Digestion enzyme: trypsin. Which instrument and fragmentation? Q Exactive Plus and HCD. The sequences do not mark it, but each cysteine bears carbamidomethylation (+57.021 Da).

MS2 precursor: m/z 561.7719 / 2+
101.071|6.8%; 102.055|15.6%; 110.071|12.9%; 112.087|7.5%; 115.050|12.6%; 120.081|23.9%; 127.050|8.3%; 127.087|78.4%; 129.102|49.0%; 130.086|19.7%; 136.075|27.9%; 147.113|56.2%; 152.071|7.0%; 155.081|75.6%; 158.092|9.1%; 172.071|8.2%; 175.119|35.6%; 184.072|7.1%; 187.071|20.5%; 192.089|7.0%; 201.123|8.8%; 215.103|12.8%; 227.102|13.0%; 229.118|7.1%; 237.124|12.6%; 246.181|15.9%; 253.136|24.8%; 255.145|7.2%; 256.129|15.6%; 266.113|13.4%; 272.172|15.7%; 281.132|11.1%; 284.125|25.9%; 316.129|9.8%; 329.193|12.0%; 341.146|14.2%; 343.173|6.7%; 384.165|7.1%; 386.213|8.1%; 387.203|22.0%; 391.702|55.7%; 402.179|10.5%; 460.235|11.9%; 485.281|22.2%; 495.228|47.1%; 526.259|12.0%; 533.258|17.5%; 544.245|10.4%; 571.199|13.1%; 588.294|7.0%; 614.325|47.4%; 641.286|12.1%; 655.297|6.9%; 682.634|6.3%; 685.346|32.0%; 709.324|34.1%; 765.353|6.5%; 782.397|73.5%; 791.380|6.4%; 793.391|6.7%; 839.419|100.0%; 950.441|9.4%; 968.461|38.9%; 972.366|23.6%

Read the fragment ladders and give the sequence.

A neutral mass of 1121.529 Da follows from the precursor at m/z 561.7719 with charge 2+.

y ions in order from the C-terminus, measured from water plus a proton (19.018):
y1 175.119: +156.101 = R
y2 272.172: +97.053 = P
y3 329.193: +57.021 = G
y4 460.235: +131.042 = M
y5 588.294: +128.059 = Q
y6 685.346: +97.052 = P
y7 782.397: +97.051 = P
y8 839.419: +57.022 = G
y9 968.461: +129.042 = maybe E
From the final y ion to the full peptide (MH+): 154.08 = a gap consistent with G + P

The b ladder begins at 1.007 (a proton) and is read from the N-terminus:
b2 155.081: +154.074 = a gap consistent with G + P
b3 284.125: +129.044 = maybe E
b4 341.146: +57.021 = G

Reading, N- to C-terminus: <154.074><129.044>GPPQMGPR (unresolved stretches are given as masses).

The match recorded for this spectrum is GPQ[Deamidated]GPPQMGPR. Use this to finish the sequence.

154.074 Da is GP, whose residues add up to 154.074.
129.044 Da is Q[Deamidated], whose residues add up to 129.043.
Peptide mass: 1121.529 Da (calculated).

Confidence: 99%
Ion assignments: immonium Q (101.071) | immonium R-NH3 (112.087) | a2+ (127.087) | b2+ (155.081) | y1-NH3+ (158.092) | y1+ (175.119) | int Q[Deamidated]G (187.071) | int PQ[Deamidated] (227.102) | y2-NH3+ (255.145) | a3+ (256.129) | b3-H2O+ (266.113) | y2+ (272.172) | b3+ (284.125) | y3+ (329.193) | b4+ (341.146) | y6++ (343.173) | y7++ (391.702) | y4+ (460.235) | y10++ (533.258) | y5+ (588.294) | y6+ (685.346) | y7+ (782.397) | y8+ (839.419) | y9+ (968.461)